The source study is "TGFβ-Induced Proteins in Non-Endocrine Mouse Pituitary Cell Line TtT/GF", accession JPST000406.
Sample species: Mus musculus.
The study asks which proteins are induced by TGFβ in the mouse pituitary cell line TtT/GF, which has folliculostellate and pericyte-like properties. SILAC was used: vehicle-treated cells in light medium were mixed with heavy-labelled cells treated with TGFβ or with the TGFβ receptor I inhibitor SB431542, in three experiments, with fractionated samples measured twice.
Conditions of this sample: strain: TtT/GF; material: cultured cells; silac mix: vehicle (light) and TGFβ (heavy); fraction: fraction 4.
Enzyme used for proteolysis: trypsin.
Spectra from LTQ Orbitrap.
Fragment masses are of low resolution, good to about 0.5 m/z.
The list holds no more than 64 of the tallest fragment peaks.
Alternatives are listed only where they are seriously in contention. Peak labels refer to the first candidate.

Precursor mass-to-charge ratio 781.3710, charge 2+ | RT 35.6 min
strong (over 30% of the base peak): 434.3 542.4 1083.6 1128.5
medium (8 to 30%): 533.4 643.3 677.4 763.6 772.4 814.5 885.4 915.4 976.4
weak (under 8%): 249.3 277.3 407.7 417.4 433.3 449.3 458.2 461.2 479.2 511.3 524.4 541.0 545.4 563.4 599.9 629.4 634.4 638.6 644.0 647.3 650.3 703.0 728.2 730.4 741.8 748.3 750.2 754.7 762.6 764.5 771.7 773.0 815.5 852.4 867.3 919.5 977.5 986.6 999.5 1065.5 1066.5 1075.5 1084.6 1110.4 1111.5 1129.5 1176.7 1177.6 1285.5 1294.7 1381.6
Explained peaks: 434.3 = y4; 563.4 = y5; 677.4 = y6; 814.5 = y7; 407.7 = y7^2; 915.4 = y8; 458.2 = y8^2; 986.6 = y9; 1083.6 = y10; 542.4 = y10^2; 599.9 = y11^2; 643.3 = y12^2; 277.3 = b2; 479.2 = b4; 647.3 = b6; 748.3 = b7; 885.4 = b8; 999.5 = b9; 1128.5 = b10; 1381.6 = b13; 545.4 = y5-18; 1065.5 = y10-18; 1066.5 = y10-17; 533.4 = y10-18^2; 461.2 = b4-18; 629.4 = b6-18; 730.4 = b7-18; 867.3 = b8-18; 1110.4 = b10-18; 249.3 = a2; 772.4 = prec-18^2; 815.5 = y7 iso1; 1084.6 = y10 iso1; 1129.5 = b10 iso1
Best match: FESDPATHNEPGVR[Label:13C(6)] (confidence 0.99)
Chemical formula: C60[13C]6H98N20O24; Calculated monoisotopic mass: 1560.7264 Da; Mass error: +0.7 ppm; Matched intensity: 77%; Protein: Septin-11 (Septin11, Q8C1B7); Position in protein: 66-79; Order not fixed by the main ion series: F1-E2, P11-V13